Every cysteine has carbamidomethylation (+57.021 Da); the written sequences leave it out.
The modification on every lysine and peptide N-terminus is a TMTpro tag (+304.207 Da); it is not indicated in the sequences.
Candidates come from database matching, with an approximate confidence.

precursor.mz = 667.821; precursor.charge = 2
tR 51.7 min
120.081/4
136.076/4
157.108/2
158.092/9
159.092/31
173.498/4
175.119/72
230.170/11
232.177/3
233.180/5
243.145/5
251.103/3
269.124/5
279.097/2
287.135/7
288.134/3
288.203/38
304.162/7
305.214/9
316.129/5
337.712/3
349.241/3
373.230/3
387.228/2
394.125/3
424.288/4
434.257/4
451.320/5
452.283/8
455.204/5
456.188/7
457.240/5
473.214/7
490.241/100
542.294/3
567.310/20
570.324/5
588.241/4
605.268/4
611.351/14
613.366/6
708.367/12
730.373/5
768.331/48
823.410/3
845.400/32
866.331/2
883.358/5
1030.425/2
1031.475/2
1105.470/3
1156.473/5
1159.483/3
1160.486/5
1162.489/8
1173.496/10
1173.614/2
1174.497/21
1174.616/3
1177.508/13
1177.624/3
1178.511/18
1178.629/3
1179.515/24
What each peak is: 490.241 [y3] | 175.119 [y1] | 768.331 [y5] | 845.400 [b4] | 159.092 [imm(W)] | 567.310 [b2] | 158.092 [y1-17] | 305.214 [cleaved tag] | 452.283 [b1] | 473.214 [y3-17] | 304.162 [y2] | 287.135 [y2-17] | 316.129 [internal WE] | 883.358 [y6] | 730.373 [b3] | 136.076 [imm(Y)] | 424.288 [a1] | 120.081 [imm(F)] | 588.241 [y4-17] | 605.268 [y4] | 394.125 [internal DYD] | 288.134 [internal WE-28] | 251.103 [internal DY-28] | 866.331 [y6-17] | 279.097 [internal DY] | 157.108 [y1-18] | 1031.475 [b5]
Putative peptide: FDYDWER (99%)
Modified residues: only the fixed ones
Formula: C56[13C]7H84N12[15N]2O18
Theoretical neutral mass: 1333.6264 Da
Explained intensity: 59%
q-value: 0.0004
Neutral mass: 1333.627 Da

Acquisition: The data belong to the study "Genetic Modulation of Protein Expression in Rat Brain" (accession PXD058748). The sample material stems from Rattus norvegicus. The sample: material: whole brain. Proteolysis was carried out with trypsin. The instrument was Orbitrap Fusion, and the fragmentation method was HCD.